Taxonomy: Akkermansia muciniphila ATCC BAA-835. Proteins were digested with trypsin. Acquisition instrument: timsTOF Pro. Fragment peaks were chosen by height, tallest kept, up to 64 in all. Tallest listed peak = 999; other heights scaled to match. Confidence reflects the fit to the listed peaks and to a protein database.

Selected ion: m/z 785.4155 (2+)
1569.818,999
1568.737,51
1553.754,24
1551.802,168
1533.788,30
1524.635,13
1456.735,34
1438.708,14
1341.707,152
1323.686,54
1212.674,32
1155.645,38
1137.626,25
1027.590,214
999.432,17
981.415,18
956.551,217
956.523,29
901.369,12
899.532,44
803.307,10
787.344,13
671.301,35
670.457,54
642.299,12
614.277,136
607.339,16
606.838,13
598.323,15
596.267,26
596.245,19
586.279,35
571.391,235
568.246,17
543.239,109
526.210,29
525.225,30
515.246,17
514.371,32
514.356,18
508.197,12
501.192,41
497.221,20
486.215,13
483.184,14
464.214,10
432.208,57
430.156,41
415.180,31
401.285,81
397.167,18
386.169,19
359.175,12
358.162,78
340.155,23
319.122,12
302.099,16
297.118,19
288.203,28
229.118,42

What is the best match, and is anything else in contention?
LDEGQAGDNVGLLLR
ID confidence: 99%

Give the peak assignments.
1569.818 = precursor, 571.391 = y5, 956.551 = y9, 1027.590 = y10, 1341.707 = y13, 614.277 = b6, 543.239 = b5, 401.285 = y3, 358.162 = b3, 670.457 = y6, 1323.686 = y13-H2O, 899.532 = y8, 229.118 = b2, 430.156 = int(DEGQ), 1155.645 = y11, 586.279 = a6, 671.301 = b7, 1456.735 = y14, 1212.674 = y12, 514.371 = y4, 415.180 = b4, 525.225 = b5-H2O, 526.210 = b5-NH3, 288.203 = y2, 596.267 = b6-H2O, 1137.626 = y11-H2O, 340.155 = b3-H2O, 386.169 = int(EGQA), 397.167 = b4-H2O, 981.415 = b10-H2O, 999.432 = b10, 515.246 = a5, 607.339 = y12^2+ isotope, 302.099 = int(DEG), 598.323 = y12-NH3^2+, 1438.708 = y14-H2O, 606.838 = y12^2+

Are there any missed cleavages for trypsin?
No site was missed.

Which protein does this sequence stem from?
Elongation factor Tu (tuf, B2UQY9), residues 266 to 280.

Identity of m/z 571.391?
The peak at m/z 571.391 is y5: the last 5 residues (GLLLR), charge 1+.